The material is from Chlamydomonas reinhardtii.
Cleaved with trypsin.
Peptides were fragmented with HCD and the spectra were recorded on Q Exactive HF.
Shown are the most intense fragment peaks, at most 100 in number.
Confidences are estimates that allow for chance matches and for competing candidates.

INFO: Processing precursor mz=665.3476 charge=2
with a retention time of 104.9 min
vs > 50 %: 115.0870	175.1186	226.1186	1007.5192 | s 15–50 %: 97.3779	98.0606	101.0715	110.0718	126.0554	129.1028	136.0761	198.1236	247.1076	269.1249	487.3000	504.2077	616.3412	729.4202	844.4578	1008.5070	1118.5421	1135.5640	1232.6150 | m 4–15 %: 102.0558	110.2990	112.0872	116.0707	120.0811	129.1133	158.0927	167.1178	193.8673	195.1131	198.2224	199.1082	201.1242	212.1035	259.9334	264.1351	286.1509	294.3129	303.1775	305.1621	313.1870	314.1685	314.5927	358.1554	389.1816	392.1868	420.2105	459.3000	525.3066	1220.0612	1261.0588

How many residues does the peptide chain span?
11 residues long.

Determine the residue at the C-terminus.
R (arginine).

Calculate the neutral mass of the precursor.
It comes to 1328.681 Da, via (m/z − 1.00728) × 2.

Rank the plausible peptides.
PPQYDIEAIQR
Match confidence: 0.99

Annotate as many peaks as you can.
101.0715 [imm(Q)] | 102.0558 [imm(E)] | 112.0872 [imm(R-NH3)] | 129.1133 [imm(R)] | 136.0761 [imm(Y)] | 158.0927 [y1-NH3] | 167.1178 [a2] | 175.1186 [y1] | 195.1131 [b2] | 198.1236 [int(PQ-CO)] | 226.1186 [int(PQ)] | 286.1509 [y2-NH3] | 303.1775 [y2] | 305.1621 [b3-H2O] | 313.1870 [int(AIQ)] | 314.1685 [int(IEA)] | 389.1816 [int(PQY)] | 487.3000 [y4] | 504.2077 [int(PQYD)] | 616.3412 [y5] | 729.4202 [y6] | 844.4578 [y7] | 1007.5192 [y8] | 1118.5421 [y9-NH3] | 1135.5640 [y9] | 1232.6150 [y10]

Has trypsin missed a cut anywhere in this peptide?
No site was missed.

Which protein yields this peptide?
AAA+ ATPase domain-containing protein (CHLRE_16g685450v5, A0A2K3CUR8), residues 3944 to 3954.

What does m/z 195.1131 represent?
m/z 195.1131 = b2; the first 2 residues (PP), charge 1+.

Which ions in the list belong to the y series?
y1, y2, y4, y5, y6, y7, y8, y9 and y10.